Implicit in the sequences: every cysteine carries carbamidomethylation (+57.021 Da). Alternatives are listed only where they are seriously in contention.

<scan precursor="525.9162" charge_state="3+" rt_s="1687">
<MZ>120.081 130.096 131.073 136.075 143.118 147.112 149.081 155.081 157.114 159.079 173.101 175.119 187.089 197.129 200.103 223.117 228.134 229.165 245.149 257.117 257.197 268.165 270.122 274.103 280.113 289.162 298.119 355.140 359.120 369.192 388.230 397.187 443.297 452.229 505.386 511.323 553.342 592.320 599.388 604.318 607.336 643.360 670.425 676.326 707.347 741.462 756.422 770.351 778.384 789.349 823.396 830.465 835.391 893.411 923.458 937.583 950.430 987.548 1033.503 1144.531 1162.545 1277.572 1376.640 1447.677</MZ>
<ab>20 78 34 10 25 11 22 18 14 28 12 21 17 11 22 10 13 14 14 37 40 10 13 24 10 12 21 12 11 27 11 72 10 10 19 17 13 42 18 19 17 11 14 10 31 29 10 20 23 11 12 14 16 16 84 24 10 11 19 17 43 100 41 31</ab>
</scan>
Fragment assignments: 175.12 is y1+ +R; 245.15 is y4++ +TRG; 604.32 is y5+ +D; 1033.50 is y9+; 1162.55 is y10+ +E; 1277.57 is y11+ +D; 1376.64 is y12+ +V; 1447.68 is y13+ +A; 200.10 is b3+ +GAA; 789.35 is y7-NH3+; 1144.53 is y10-H2O+; 359.12 is internal DEN
Peptide matches: {"GAAVDENLSDDTRGR": 0.99}
Modifications: none
Elemental formula: C61H102N22O27
Calculated monoisotopic mass: 1574.7285 Da
Precursor mass error: -1.1 ppm
Cleavages seen: 8 of 14
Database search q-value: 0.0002
Order taken from the database: G1-A2, N7-D10, T12-G14

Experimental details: Experimental condition: organism: Physcomitrella patens. Proteins were subjected to digestion with trypsin. The instrument was Q Exactive.